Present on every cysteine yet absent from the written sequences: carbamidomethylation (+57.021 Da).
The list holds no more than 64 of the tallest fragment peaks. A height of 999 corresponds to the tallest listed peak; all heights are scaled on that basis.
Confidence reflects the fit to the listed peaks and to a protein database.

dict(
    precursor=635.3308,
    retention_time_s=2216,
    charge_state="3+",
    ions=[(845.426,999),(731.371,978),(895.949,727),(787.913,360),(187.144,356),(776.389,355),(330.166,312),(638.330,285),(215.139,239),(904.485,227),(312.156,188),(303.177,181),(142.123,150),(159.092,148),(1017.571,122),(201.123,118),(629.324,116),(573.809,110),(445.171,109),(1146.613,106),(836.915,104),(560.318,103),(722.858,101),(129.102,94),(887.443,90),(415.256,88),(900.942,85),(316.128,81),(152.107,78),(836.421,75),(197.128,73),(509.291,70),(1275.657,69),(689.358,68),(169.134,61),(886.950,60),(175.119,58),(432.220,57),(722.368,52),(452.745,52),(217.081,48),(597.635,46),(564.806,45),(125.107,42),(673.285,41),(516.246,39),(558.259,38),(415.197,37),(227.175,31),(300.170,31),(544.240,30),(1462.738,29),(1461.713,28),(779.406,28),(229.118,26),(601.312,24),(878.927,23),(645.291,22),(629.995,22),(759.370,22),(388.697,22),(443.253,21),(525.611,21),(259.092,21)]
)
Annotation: 175.119 = y1, 303.177 = y2, 432.220 = y3, 560.318 = y4, 689.358 = y5, 776.389 = y6, 388.697 = y6 2+, 904.485 = y7, 452.745 = y7 2+, 1017.571 = y8, 509.291 = y8 2+, 1146.613 = y9, 573.809 = y9 2+, 1275.657 = y10, 638.330 = y10 2+, 731.371 = y11 2+, 787.913 = y12 2+, 525.611 = y12 3+, 845.426 = y13 2+, 895.949 = y14 2+, 597.635 = y14 3+, 215.139 = b2, 330.166 = b3, 443.253 = b4, 629.324 = b5, 564.806 = b9 2+, 415.197 = y3-NH3, 759.370 = y6-NH3, 722.368 = y11-H2O 2+, 722.858 = y11-NH3 2+, 779.406 = y12-NH3 2+, 836.421 = y13-H2O 2+, 836.915 = y13-NH3 2+, 886.950 = y14-H2O 2+, 197.128 = b2-H2O, 312.156 = b3-H2O, 187.144 = a2, 415.256 = a4, 201.123 = internal DI-CO, 217.081 = internal TD, 229.118 = internal DI, 259.092 = internal EE, 300.170 = internal IW, 316.128 = internal WE, 445.171 = internal WEE, 516.246 = internal TDIW, 544.240 = internal DIWE, 558.259 = internal IWEE, 159.092 = immonium W
Assignment: LTDIWEELKSEKEQR
Chance of being right: 99%
Modified residues: none
Chemical formula: C83H134N22O29
Calculated mass: 1902.9687 Da
Stretches of unproven order: none

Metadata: Sample conditions: run type: standard. Fragmentation used: HCD. Source: synthetic peptides.